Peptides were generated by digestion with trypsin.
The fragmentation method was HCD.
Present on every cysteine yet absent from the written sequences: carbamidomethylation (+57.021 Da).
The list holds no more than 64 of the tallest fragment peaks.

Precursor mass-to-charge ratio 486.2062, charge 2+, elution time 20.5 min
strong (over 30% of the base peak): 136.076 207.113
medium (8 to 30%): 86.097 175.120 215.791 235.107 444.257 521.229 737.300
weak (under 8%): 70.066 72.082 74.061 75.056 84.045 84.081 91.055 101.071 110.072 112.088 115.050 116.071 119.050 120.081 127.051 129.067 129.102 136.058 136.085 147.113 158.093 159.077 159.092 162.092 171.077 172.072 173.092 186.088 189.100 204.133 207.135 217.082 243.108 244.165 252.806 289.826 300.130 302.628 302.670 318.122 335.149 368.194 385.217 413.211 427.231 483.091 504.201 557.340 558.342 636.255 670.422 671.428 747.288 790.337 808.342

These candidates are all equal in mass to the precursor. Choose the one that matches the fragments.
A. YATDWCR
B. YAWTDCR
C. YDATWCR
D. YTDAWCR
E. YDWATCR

A, namely YATDWCR. Tally of matched b and y ions: 7 for A, 5 for B, 4 for C, 4 for D and 3 for E.

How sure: 99%
Assignments: T immonium = 74.061; R-NH3 immonium = 112.088; Y immonium = 136.076; y1-NH3 = 158.093; W immonium = 159.092; internal AT = 173.092; y1 = 175.120; a2 = 207.113; internal TD = 217.082; b2 = 235.107; y2-NH3 = 318.122; y2 = 335.149; y3-NH3 = 504.201; y3 = 521.229; y4 = 636.255; y5 = 737.300; y6-H2O = 790.337; y6 = 808.342
Probably co-isolated: GGGQIIPTAR [z=2] - b2 = 115.050; b3 = 172.072; b4 = 300.130; b5 = 413.211; y4 = 444.257; y5 = 557.340; y6 = 670.422